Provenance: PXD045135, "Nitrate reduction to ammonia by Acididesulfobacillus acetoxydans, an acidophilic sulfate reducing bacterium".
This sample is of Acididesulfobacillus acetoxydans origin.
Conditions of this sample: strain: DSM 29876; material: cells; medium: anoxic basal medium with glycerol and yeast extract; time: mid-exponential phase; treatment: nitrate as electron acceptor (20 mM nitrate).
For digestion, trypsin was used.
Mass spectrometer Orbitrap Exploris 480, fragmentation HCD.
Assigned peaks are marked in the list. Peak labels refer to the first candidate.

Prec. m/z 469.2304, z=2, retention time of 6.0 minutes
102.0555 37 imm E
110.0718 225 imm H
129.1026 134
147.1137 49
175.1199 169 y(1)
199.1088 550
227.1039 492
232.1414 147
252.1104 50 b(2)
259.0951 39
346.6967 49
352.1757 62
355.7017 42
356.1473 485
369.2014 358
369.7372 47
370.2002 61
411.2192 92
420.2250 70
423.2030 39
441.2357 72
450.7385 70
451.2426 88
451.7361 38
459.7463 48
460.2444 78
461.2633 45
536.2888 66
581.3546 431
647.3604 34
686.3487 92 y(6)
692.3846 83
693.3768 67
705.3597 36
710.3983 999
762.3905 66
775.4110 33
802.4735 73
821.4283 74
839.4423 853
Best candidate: HNPGDEIR, probability 85% or something unlisted, probability 15%
Modified residues: none
Backbone bonds with an ion: 2 of 7
Protein match: ACT domain-containing protein (DEACI_0380, A0A8S0Y3W8)
Observed mass: 936.446 Da
Order taken from the database: H1-N2, P3-I7